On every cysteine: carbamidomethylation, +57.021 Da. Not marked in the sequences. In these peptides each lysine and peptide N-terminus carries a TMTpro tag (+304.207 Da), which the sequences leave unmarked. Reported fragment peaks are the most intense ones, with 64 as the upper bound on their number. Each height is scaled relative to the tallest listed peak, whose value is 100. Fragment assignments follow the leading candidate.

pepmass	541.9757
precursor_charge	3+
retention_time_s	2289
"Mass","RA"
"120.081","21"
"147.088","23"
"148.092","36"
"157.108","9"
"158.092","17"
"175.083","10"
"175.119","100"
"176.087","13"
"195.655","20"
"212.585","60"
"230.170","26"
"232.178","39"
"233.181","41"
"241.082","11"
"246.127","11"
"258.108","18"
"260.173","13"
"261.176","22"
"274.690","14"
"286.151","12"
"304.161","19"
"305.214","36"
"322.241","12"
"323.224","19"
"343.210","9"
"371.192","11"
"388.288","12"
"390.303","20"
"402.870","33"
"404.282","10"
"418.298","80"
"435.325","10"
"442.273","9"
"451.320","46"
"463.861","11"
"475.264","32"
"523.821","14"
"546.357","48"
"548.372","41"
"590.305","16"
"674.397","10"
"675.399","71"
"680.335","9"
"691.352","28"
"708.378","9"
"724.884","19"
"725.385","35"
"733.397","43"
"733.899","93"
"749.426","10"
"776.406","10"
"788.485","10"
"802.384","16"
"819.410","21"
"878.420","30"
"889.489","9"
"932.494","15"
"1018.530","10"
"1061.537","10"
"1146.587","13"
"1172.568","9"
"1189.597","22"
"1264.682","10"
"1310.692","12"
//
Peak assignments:
* 175.12 = y1
* 304.16 = y2
* 708.38 = y5
* 475.26 = y7^2
* 418.30 = b1
* 546.36 = b2
* 675.40 = b3
* 788.49 = b4
* 157.11 = y1-H2O
* 158.09 = y1-NH3
* 286.15 = y2-H2O
* 590.31 = y4-NH3
* 691.35 = y5-NH3
* 819.41 = y6-NH3
* 932.49 = y7-NH3
* 1061.54 = y8-NH3
* 1189.60 = y9-NH3
* 390.30 = a1
* 371.19 = internal QEI
* 120.08 = F immonium
* 305.21 = tag ion
Possible identities:
1. IQEIQTFRER (confidence 0.99)
Modifications: only the fixed ones
Calculated monoisotopic mass: 1622.9065 Da
Mass error: -0.8 ppm
Cleavages seen: 7 of 9
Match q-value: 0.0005
Neutral mass: 1622.905 Da

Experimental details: Source organism: Rattus norvegicus. Whole brain lysed in urea, Lys-C and trypsin digestion, 11-plex or 16-plex TMT labelling, offline basic reversed-phase fractionation, acidic LC-MS/MS on Orbitrap Fusion. Recorded for this sample: material: whole brain. The protein sample was treated with trypsin for digestion. Fragment spectra were generated by HCD and measured on Orbitrap Fusion.